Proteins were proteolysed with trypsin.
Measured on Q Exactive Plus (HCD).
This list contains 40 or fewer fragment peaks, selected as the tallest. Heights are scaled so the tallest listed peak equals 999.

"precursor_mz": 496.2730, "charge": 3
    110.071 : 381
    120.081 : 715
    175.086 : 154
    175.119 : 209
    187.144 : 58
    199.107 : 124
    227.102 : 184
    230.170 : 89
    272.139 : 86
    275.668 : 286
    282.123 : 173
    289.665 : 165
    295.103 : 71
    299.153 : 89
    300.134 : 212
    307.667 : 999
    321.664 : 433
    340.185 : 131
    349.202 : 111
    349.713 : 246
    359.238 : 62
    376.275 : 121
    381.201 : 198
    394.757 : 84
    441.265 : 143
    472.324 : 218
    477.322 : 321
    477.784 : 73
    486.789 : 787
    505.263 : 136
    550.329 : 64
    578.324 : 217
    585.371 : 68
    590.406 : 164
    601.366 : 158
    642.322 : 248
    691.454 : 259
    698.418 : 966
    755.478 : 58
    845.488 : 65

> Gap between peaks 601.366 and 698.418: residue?
The gap is 97.052, which matches proline (P), residue mass 97.053.

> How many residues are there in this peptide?
10 residues in total.

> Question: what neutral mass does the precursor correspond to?
1485.797 Da; that is (m/z − 1.00728) times 3.

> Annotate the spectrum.
110.071 -> H immonium, 120.081 -> F immonium, 175.119 -> y1, 199.107 -> int. PE-28, 227.102 -> int. PE, 230.170 -> intact tag, 321.664 -> b3^2+, 340.185 -> int. PEI, 349.713 -> y6^2+, 359.238 -> y3, 441.265 -> b2-64, 472.324 -> y4, 505.263 -> b2, 578.324 -> b3-64, 601.366 -> y5, 642.322 -> b3, 698.418 -> y6, 845.488 -> y7

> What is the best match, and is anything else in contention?
[TMT6plex]-M[Oxidation]QHFPEIIAR (confidence 99%)

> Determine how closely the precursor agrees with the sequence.
Theoretical m/z 496.2728; mass error +0.4 ppm.

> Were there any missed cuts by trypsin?
None.

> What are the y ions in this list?
y1, y3, y4, y5, y6 and y7.

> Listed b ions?
b2 and b3.